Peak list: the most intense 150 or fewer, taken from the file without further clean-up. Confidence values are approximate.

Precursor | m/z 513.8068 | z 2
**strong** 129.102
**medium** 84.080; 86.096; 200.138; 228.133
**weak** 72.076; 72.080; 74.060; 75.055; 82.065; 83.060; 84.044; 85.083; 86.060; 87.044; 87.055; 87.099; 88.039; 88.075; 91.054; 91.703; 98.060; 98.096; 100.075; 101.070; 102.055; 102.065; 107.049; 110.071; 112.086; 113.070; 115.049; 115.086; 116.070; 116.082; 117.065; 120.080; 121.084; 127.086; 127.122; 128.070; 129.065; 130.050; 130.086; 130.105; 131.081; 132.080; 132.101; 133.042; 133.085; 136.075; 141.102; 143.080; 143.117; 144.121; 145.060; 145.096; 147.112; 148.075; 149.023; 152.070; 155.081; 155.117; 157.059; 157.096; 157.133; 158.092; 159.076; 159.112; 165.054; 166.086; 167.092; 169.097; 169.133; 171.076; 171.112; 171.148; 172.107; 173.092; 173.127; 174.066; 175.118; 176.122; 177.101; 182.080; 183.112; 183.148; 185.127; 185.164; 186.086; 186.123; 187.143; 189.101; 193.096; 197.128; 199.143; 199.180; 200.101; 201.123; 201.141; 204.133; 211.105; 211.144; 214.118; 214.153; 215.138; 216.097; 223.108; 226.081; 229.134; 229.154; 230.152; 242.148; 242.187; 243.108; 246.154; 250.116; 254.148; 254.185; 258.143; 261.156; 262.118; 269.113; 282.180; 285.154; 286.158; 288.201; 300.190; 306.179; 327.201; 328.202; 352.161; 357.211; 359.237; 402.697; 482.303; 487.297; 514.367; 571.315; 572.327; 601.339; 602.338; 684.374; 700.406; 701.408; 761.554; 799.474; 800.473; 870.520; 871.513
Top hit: (cam)-VAVVNQIAR, 70%
Fragment annotation: [(72.080, "imm(V)"), (84.044, "imm(Q-NH3)"), (86.096, "imm(L/I)"), (87.055, "imm(N)"), (87.099, "imm(L/I) 13C"), (101.070, "imm(Q)"), (112.086, "imm(R-NH3)"), (129.102, "a1+"), (130.105, "a1+ 13C"), (143.117, "AV-CO internal"), (144.121, "AV-CO internal 13C"), (157.096, "b1+"), (157.133, "IA-CO internal"), (158.092, "y1-NH3+"), (171.112, "AV internal"), (171.148, "VV-CO internal"), (175.118, "y1+"), (176.122, "y1+ 13C"), (185.127, "IA internal"), (186.123, "VN-CO internal"), (199.143, "VV internal"), (200.138, "a2+"), (201.141, "a2+ 13C"), (214.118, "VN internal"), (214.153, "QI-CO internal"), (228.133, "b2+"), (229.134, "b2+ 13C"), (242.148, "QI internal"), (243.108, "NQ internal"), (246.154, "y2+"), (327.201, "b3+"), (328.202, "b3+ 13C"), (359.237, "y3+"), (487.297, "y4+"), (601.339, "y5+"), (602.338, "y5+ 13C"), (700.406, "y6+"), (701.408, "y6+ 13C"), (799.474, "y7+"), (800.473, "y7+ 13C")]

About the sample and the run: Recorded for this sample: genotype: wild type. enzyme=trypsin. The fragmentation method was HCD.